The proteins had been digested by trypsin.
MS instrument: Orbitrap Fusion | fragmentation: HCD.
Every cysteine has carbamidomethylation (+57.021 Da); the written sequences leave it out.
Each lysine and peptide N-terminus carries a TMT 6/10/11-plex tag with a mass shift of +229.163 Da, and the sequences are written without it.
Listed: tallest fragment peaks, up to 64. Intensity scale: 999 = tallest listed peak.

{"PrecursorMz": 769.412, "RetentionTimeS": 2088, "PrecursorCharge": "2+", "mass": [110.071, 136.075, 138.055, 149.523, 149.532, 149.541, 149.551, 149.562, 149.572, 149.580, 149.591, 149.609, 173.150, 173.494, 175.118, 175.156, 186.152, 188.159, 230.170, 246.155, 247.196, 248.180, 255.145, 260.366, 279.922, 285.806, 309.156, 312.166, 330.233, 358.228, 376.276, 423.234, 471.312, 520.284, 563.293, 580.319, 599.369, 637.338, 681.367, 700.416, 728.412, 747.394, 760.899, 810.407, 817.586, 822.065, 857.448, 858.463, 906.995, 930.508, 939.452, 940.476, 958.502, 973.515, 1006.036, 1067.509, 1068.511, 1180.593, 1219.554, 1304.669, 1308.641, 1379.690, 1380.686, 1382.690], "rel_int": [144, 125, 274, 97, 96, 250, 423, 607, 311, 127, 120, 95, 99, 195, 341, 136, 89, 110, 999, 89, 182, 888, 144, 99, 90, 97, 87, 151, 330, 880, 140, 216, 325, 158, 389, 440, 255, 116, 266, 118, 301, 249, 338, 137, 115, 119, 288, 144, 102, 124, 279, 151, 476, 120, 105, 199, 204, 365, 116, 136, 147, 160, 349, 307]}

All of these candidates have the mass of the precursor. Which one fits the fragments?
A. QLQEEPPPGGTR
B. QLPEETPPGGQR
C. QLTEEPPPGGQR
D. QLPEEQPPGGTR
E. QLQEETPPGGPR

Choice E (QLQEETPPGGPR). Counting the matched b and y ions gives 11 for A, 5 for B, 5 for C, 5 for D and 13 for E.

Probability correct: 0.99
Peak identities: 175.12 y1, 230.17 whole tag, 255.15 y2-NH3, 309.16 internal PPGG, 312.17 y3-NH3, 330.23 a1, 358.23 b1, 471.31 b2, 563.29 y6-NH3, 580.32 y6, 599.37 b3, 681.37 y7, 700.42 a4, 728.41 b4, 760.90 precursor-NH3^2, 810.41 y8, 857.45 b5, 930.51 a6, 939.45 y9, 958.50 b6, 1067.51 y10, 1068.51 y10 13C, 1180.59 y11